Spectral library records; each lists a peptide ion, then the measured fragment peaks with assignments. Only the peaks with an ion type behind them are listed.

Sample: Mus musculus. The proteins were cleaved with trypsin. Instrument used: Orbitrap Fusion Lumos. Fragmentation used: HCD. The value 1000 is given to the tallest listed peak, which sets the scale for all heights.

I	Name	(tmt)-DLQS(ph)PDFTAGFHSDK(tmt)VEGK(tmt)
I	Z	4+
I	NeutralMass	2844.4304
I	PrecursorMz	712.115
picco 110.071: 330 (immonium H)
picco 120.081: 648 (immonium F)
picco 213.087: 173 (int. PD)
picco 230.170: 655 (tag ion)
picco 285.135: 71 (int. FH)
picco 345.198: 410 (b1+)
picco 376.276: 148 (y1+)
picco 430.287: 144 (a2+)
picco 433.298: 353 (y2+)
picco 453.267: 166 (y8+++)
picco 458.282: 472 (b2+)
picco 509.838: 494 (y5++)
picco 544.976: 107 (y11+++)
picco 558.347: 90 (a3+)
picco 562.341: 309 (y3+)
picco 567.351: 231 (y6++)
picco 586.341: 494 (b3+)
picco 610.867: 956 (y7++)
picco 655.363: 1000 (b4-H3PO4+)
picco 661.410: 157 (y4+)
picco 670.391: 86 (y8-H2O++)
picco 679.398: 602 (y8++)
picco 752.931: 141 (y9++)
picco 781.442: 646 (y10++)
picco 816.961: 579 (y11++)
picco 867.442: 613 (b6-H3PO4+)
picco 867.489: 189 (y12++)
picco 867.986: 238 (y12++ isotope)
picco 941.019: 113 (y13++)
picco 965.420: 241 (b6+)
picco 1014.511: 124 (b7-H3PO4+)
picco 1018.669: 91 (y5+)
picco 1220.727: 128 (y7+)
picco 1243.616: 102 (b10-H3PO4+)
picco 1390.688: 95 (b11-H3PO4+)
END
Match confidence: secure

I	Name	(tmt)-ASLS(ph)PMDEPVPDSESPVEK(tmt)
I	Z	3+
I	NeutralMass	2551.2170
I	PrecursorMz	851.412
picco 169.134: 331 (int. PV-CO)
picco 185.092: 147 (int. SP)
picco 197.129: 99 (int. PV)
picco 213.087: 254 (int. PD)
picco 217.082: 82 (int. SE)
picco 230.170: 791 (tag ion)
picco 245.077: 90 (int. DE)
picco 282.109: 144 (int. PDS-H2O)
picco 300.119: 216 (int. PDS)
picco 301.208: 153 (b1+)
picco 342.130: 76 (int. DEP)
picco 351.224: 83 (y4++)
picco 376.276: 536 (y1+)
picco 388.240: 215 (b2+)
picco 429.162: 110 (int. PDSE)
picco 450.255: 101 (y6-H2O++)
picco 473.329: 99 (a3+)
picco 501.324: 116 (b3+)
picco 505.319: 479 (y2+)
picco 516.195: 90 (int. PDSES)
picco 570.346: 800 (b4-H3PO4+)
picco 604.388: 187 (y3+)
picco 701.441: 1000 (y4+)
picco 788.472: 371 (y5+)
picco 798.439: 136 (b6-H3PO4+)
picco 913.466: 584 (b7-H3PO4+)
picco 917.515: 78 (y6+)
picco 1004.547: 198 (y7+)
picco 1011.443: 134 (b7+)
picco 1042.508: 385 (b8-H3PO4+)
picco 1119.574: 92 (y8+)
picco 1139.561: 80 (b9-H3PO4+)
picco 1140.485: 142 (b8+)
picco 1216.626: 398 (y9+)
picco 1238.630: 127 (b10-H3PO4+)
END
Match confidence: secure